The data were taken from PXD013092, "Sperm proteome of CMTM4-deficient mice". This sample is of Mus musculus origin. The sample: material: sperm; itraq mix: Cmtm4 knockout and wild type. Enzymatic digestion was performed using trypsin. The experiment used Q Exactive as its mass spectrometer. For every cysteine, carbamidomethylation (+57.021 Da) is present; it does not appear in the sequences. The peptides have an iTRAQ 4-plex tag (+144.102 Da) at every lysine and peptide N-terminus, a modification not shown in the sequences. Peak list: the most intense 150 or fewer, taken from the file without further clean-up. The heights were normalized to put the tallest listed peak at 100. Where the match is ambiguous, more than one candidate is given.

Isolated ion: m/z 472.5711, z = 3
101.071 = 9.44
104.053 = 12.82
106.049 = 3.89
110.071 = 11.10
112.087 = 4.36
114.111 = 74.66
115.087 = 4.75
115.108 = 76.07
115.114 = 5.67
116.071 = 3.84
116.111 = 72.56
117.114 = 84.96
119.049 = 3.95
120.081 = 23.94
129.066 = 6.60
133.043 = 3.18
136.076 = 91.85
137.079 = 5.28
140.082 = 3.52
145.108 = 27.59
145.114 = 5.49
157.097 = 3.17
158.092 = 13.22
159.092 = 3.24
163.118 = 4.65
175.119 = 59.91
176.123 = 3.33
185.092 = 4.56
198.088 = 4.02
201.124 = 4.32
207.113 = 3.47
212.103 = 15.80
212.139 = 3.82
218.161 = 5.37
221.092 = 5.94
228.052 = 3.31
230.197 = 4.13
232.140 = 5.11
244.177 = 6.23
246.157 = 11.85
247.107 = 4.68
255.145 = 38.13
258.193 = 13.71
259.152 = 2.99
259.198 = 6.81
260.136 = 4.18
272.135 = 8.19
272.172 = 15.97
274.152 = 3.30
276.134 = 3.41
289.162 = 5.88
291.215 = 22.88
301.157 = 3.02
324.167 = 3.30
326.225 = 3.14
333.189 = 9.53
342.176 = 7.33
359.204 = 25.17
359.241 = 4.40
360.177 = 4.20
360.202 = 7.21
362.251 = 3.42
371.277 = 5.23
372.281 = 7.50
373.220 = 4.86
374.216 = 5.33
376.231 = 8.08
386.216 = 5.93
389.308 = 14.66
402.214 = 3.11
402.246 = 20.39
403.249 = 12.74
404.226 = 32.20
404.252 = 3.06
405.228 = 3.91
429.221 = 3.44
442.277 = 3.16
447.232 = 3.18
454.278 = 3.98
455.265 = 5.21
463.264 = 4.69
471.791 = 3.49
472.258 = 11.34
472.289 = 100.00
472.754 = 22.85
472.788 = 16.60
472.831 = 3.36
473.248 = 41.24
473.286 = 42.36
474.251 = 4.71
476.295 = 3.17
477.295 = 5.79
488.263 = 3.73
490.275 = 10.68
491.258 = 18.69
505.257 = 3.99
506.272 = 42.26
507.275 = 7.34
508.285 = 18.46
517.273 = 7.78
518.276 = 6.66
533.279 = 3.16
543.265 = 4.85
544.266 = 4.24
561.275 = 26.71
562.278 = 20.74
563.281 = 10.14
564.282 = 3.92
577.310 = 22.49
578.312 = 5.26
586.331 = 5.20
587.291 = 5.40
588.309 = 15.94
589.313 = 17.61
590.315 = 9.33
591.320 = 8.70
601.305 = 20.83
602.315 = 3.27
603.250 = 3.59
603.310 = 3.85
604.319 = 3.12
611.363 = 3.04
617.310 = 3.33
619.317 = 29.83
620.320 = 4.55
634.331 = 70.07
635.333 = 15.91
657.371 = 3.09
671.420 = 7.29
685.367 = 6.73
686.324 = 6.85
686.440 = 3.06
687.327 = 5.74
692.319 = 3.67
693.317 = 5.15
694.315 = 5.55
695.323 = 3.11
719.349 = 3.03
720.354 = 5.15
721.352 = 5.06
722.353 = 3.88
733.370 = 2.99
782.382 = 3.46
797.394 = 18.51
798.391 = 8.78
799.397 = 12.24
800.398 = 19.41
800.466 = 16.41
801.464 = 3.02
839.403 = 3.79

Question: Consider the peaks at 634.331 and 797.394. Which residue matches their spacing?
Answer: Spacing 163.063 -> tyrosine (Y), residue mass 163.063.

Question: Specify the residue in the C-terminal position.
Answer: Arginine, symbol R.

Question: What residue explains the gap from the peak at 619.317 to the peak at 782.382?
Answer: A residue mass of 163.063, that of tyrosine (Y), matches the observed gap of 163.065.

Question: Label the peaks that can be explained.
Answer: 101.07 immonium Q, 112.09 immonium R-NH3, 114.11 tag reporter, 115.11 tag reporter, 115.11 tag reporter, 116.11 tag reporter, 117.11 tag reporter, 120.08 immonium F, 129.07 internal GA, 136.08 immonium Y, 137.08 immonium Y isotope, 145.11 tag ion, 157.10 internal SP-CO, 158.09 y1-NH3, 175.12 y1, 176.12 y1 isotope, 185.09 internal SP, 218.16 a1, 221.09 internal YG, 246.16 b1, 255.15 y2-NH3, 272.17 y2, 276.13 internal GAF, 289.16 y5^2, 333.19 b2, 342.18 y3-NH3, 359.20 y3, 376.23 a3, 386.22 b3-H2O, 404.23 b3, 405.23 b3 isotope, 463.26 a4, 488.26 y4-H2O, 491.26 b4, 506.27 y4, 507.28 y4 isotope, 577.31 y5, 578.31 y5 isotope, 591.32 a5, 601.31 b5-H2O, 617.31 y6-NH3, 619.32 b5, 620.32 b5 isotope, 634.33 y6, 635.33 y6 isotope, 782.38 b6, 797.39 y7, 798.39 y7 isotope, 839.40 b7

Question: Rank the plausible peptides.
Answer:
* TSASQYGAFSPR (confidence 0.99)

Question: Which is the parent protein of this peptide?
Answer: Piercer of microtubule wall 2 protein (Pierce2, V9GXK1), residues 62 to 73.

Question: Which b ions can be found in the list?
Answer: b1, b2, b3, b4, b5, b6 and b7.

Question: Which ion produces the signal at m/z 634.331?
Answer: m/z 634.331, ion y6, the last 6 residues (GAFSPR), charge 1+.

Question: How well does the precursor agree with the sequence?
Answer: The mass error is -3.4 ppm, as the calculated m/z is 472.5727.